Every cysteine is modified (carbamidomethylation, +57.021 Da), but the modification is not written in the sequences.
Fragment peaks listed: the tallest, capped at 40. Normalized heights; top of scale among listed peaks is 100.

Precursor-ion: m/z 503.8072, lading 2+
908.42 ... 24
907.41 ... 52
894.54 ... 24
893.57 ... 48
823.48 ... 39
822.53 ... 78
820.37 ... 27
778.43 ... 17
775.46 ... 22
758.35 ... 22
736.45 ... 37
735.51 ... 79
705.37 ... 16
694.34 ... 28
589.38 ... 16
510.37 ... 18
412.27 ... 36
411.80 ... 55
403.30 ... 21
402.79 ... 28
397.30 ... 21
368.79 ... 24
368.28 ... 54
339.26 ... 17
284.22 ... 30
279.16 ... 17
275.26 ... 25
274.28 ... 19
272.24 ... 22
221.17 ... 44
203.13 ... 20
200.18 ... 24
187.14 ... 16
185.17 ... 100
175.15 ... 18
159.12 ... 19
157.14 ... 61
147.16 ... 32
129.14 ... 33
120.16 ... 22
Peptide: IASPQIIHK
Confidence: very high, 99%
Chemical formula: C46H79N13O12
Precursor error: +2.7 ppm
Explained intensity: 58%
Bond coverage: 7 of 8
From protein: 4-hydroxybutyrate--CoA ligase [ADP-forming] (Nmar_0206, A9A1Y1)
Species: Nitrosopumilus maritimus
Precursor neutral mass: 1005.600 Da
Order not shown by the fragments: P4-Q5
Assigned peaks: 129.14 (y1-H2O+) | 147.16 (y1+) | 157.14 (a2+) | 185.17 (b2+) | 272.24 (b3+) | 284.22 (y2+) | 368.28 (y6++) | 397.30 (y3+) | 402.79 (y7-H2O++) | 411.80 (y7++) | 510.37 (y4+) | 735.51 (y6+) | 736.45 (y6+ M+1) | 822.53 (y7+) | 823.48 (y7+ M+1) | 893.57 (y8+) | 894.54 (y8+ M+1)

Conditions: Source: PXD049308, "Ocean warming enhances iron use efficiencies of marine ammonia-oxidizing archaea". The sample was taken from Nitrosopumilus maritimus SCM1. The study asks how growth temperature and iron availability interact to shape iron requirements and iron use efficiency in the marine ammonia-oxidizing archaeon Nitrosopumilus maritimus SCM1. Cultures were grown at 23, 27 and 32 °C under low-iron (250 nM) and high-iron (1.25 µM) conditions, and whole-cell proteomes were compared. Sample conditions: strain: SCM1; material: whole cells; medium: trace metal clean medium with 1 mM ammonia. Enzyme: trypsin. Spectrometer: Orbitrap Fusion. Fragment m/z values are accurate only to about 0.5.